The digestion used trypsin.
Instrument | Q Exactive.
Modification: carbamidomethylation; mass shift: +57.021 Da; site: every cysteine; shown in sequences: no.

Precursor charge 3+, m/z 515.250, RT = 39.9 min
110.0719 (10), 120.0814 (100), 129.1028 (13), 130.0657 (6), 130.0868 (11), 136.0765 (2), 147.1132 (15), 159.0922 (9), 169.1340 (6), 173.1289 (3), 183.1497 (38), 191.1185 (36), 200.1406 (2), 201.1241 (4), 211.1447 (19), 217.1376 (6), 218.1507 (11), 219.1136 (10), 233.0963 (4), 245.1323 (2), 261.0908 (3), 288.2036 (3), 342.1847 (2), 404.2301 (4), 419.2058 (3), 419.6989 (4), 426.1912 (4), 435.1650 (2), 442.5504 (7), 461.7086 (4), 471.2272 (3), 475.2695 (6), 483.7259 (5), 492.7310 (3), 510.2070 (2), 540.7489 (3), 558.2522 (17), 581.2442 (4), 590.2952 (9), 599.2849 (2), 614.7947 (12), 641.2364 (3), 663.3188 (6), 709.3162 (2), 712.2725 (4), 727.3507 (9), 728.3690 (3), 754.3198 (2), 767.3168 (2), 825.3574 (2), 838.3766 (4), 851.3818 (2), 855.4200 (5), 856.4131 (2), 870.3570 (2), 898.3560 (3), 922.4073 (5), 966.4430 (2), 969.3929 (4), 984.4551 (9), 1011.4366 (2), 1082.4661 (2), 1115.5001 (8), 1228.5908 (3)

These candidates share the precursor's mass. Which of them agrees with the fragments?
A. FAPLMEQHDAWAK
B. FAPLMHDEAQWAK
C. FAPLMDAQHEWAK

Candidate A. Tally of matched b and y ions: 15 for A, 11 for B and 11 for C.

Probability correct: 99%
Explained peaks:
imm(F)	120.0814
int(PL-CO)	183.1497
a2	191.1185
int(PL)	211.1447
y9²⁺	558.2522
y1	147.1132
y1-H2O	129.1028
y10²⁺	614.7947
y2	218.1507
y1-NH3	130.0868
b2	219.1136
imm(H)	110.0719
y6	727.3507
imm(W)	159.0922
y8	984.4551
y5	590.2952
y9	1115.5001
y11³⁺	442.5504
y4	475.2695
int(LM-CO)	217.1376
y11²⁺	663.3188
y8-H2O²⁺	483.7259
y7	855.4200
y7-NH3²⁺	419.6989
y3	404.2301
int(ME-CO)	233.0963
y2-NH3	201.1241
y8²⁺	492.7310
int(ME)	261.0908
y7-H2O²⁺	419.2058
y10	1228.5908
int(PLME)	471.2272
int(LM)	245.1323
int(PLM)	342.1847
y8-H2O	966.4430
y2-H2O	200.1406
int(PLMEQ)	599.2849